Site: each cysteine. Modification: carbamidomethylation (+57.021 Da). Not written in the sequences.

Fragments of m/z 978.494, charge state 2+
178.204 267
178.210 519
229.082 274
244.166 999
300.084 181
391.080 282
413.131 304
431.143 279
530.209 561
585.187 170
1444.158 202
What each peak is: [(229.082, "b2+"), (244.166, "y2+"), (413.131, "b4-H2O+"), (431.143, "b4+"), (530.209, "b5+")]
Possible peptides: {"[+42.0106]-ADSDVADLDLTIDNLVPK": "weak, 60%"}
Neutral mass: 1954.973 Da

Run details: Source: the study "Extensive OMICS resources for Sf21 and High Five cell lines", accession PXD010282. The study's record names Spodoptera frugiperda and Trichoplusia ni. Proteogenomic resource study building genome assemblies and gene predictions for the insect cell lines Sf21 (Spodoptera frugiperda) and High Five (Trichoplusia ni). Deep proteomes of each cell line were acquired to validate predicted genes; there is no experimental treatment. Conditions of this sample: strain: High Five; material: cells; extract: tryptic peptides, high pH reversed-phase prefractionated; method: MaxQuant Andromeda peak list, HCD FTMS. Digested with trypsin. Note that fragments of known charge are reported as if singly charged.